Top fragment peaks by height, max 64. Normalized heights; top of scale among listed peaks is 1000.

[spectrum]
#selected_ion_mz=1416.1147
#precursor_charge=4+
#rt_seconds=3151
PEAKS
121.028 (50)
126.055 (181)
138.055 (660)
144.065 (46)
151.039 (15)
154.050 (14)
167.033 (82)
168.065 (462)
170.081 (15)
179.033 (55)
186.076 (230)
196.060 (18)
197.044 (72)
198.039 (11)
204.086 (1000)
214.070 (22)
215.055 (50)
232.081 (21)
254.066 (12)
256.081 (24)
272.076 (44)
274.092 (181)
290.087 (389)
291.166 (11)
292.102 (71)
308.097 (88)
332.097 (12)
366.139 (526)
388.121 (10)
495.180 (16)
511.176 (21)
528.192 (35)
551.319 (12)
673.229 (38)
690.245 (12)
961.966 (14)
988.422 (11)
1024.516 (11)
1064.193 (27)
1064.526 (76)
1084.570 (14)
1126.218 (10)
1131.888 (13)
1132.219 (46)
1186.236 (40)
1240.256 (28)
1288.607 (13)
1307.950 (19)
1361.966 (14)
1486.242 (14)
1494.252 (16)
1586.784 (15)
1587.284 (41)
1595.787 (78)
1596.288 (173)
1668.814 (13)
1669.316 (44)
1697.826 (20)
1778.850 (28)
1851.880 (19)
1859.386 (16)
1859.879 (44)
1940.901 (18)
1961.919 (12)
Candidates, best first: no reliable match
Measured neutral mass: 5660.430 Da

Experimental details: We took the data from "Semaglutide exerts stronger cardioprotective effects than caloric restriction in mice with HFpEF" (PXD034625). The origin of the sample is Mus musculus. The sample: material: blood plasma. Digest: trypsin. Acquired with HCD fragmentation.